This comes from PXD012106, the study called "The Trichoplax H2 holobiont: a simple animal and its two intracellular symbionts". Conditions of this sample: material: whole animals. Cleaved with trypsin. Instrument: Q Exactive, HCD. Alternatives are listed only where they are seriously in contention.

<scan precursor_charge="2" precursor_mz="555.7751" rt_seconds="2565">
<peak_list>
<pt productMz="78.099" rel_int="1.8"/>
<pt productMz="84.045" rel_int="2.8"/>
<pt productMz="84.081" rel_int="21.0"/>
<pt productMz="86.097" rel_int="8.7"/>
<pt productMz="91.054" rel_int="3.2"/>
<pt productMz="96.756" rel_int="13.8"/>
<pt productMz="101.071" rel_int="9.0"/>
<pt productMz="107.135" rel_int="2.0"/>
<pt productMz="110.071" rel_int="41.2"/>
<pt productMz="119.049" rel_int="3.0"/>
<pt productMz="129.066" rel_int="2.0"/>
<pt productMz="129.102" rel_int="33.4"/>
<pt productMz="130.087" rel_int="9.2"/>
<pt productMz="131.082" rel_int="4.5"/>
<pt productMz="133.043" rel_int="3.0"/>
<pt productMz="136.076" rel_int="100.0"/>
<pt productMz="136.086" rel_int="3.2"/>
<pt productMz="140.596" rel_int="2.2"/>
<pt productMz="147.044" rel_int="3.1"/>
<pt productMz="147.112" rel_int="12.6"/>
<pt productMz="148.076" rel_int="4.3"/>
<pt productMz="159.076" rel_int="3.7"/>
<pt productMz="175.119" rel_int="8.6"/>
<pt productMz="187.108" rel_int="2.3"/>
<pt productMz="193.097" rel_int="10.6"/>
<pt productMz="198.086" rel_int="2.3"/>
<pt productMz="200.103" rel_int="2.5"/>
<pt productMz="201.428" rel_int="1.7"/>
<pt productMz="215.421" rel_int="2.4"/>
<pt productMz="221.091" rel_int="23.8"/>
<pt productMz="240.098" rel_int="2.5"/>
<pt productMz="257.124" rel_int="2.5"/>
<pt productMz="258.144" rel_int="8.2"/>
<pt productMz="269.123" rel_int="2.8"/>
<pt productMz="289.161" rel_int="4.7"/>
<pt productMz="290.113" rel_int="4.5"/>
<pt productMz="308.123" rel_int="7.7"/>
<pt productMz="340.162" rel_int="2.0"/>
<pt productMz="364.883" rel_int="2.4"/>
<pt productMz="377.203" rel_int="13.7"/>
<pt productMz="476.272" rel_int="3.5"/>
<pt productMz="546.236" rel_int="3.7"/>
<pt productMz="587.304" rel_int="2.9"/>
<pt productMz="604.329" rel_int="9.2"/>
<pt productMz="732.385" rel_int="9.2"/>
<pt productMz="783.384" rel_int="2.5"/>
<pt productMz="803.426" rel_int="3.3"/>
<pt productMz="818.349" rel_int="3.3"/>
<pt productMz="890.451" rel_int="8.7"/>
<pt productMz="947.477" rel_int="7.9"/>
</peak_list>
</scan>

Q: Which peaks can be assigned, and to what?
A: 147.112 (y1 +K) | 377.203 (y3 +TE) | 476.272 (y4 +V) | 604.329 (y5 +Q) | 732.385 (y6 +Q) | 803.426 (y7 +A) | 890.451 (y8 +S) | 947.477 (y9 +G) | 221.091 (b2 +YG) | 308.123 (b3 +S) | 129.102 (y1-H2O) | 130.087 (y1-NH3) | 258.144 (y2-H2O) | 587.304 (y5-NH3) | 290.113 (b3-H2O) | 193.097 (a2) | 131.082 (internal SA-CO) | 159.076 (internal SA) | 200.103 (internal AQ) | 257.124 (internal QQ) | 84.045 (imm E-H2O) | 84.081 (imm K-NH3) | 101.071 (imm Q) | 136.076 (imm Y)

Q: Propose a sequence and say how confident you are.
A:
  YGSAQQVTEK 99%